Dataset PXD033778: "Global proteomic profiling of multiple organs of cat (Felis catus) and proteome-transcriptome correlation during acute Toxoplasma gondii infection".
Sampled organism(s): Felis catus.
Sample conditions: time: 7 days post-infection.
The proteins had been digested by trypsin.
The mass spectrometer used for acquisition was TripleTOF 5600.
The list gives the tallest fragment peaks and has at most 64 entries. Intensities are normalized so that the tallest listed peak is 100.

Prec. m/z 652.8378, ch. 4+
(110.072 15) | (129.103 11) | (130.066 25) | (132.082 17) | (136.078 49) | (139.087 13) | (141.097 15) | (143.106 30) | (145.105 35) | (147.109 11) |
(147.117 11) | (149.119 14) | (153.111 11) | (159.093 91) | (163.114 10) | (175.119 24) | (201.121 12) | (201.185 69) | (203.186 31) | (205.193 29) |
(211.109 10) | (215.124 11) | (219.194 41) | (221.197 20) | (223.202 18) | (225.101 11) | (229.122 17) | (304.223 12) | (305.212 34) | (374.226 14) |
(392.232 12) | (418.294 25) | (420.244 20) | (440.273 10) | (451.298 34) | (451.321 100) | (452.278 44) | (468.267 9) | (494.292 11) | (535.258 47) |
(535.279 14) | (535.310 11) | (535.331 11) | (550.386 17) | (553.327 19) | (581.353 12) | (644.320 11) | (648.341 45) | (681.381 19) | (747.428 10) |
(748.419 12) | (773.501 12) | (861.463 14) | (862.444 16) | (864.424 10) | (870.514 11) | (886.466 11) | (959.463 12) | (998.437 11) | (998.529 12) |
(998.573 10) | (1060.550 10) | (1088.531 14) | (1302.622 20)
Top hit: (itraq8)-FTQYDENTWVEVNNLK(itraq8) (confidence 90%)
PTMs: an iTRAQ 8-plex tag on the N-terminus and an iTRAQ 8-plex tag on K16
Theoretical neutral mass: 2607.3430 Da
Precursor error: -8.0 ppm
Bond coverage: 6 of 15
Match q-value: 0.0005
Protein's organism: Felis catus
Order not fixed by the main ion series: Y4-D5, N7-L15
Assignments:
immonium Y	136.078
immonium W	159.093
whole tag	305.212
y1	451.321
b1	452.278
b2-18	535.310
b2	553.327
p-18^4+	648.341
b3	681.381
b5	959.463
b6	1088.531